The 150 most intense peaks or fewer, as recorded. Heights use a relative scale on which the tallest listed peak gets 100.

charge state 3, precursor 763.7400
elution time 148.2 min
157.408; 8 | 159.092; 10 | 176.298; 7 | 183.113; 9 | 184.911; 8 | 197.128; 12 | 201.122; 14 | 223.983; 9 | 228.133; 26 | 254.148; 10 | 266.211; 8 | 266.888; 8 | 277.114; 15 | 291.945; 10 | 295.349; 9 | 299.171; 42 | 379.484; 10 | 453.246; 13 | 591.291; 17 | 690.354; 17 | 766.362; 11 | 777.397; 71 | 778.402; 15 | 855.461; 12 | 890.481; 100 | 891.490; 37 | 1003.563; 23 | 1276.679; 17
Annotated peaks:
591.29: y5
777.40: y7
890.48: y8
1003.56: y9
1276.68: y11
228.13: b2
299.17: b3
855.46: b9
183.11: LS-18 internal
201.12: LS internal
778.40: y7 isotope
891.49: y8 isotope
Possible identities:
1. INAITAAAEASC(cam)LILSVDETVK 90%
PTMs: carbamidomethylation on C12; Formula: C98H169N25O35S; Monoisotopic mass: 2288.1934 Da; Precursor error: +2.1 ppm; Explained intensity: 70%; Cleavages seen: 8 of 21; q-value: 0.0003

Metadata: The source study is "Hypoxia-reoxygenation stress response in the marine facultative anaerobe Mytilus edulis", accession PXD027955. Biological source: Mytilus edulis. Digest: trypsin. Note that the instrument was Q Exactive.